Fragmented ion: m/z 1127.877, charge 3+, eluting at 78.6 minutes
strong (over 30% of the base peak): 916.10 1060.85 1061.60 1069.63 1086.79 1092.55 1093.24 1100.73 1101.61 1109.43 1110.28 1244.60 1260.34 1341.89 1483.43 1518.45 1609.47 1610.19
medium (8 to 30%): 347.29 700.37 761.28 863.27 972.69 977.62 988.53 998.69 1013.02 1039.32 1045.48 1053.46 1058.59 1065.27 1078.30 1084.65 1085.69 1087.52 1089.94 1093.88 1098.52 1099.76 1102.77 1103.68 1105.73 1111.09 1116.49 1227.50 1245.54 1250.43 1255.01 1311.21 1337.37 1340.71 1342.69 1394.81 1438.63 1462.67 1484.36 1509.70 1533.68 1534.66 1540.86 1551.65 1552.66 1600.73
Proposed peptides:
#1 STLDPSVYGDQSSTITEDQIQQNLEDGLTVK (firm)
Modified residues: none
Molecular formula: C142H229N37O58
Explained intensity: 48%
Bond coverage: 16 of 30
Neutral mass: 3380.609 Da
Stretches of unproven order: S1-L3, P5-V7, G9-Q11, S13-T14, T16-E17, D18-Q19, E25-L28, T29-K31
Fragment annotation: 347.29: y3, 761.28: y7, 988.53: y9, 1116.49: y10, 1244.60: y11, 1600.73: y14, 916.10: y16(2+), 972.69: y17(2+), 1110.28: y20(2+), 1260.34: y23(2+), 1341.89: y24(2+), 1483.43: y27(2+), 1540.86: y28(2+), 700.37: b7, 863.27: b8, 1250.43: b12, 1438.63: b14, 1551.65: b15, 1013.02: b19(2+), 1069.63: b20(2+), 1255.01: b23(2+), 1311.21: b24(2+), 1518.45: b28(2+), 1098.52: y10-18, 1227.50: y11-17, 1340.71: y12-17, 1533.68: b15-18, 1609.47: b30-18(2+), 1245.54: y11 13C, 1534.66: b15-18 13C, 1552.66: b15 13C

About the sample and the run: Digestion was done with trypsin. MS2 fragmentation method: CID. Fragment masses are of low resolution, good to about 0.5 m/z.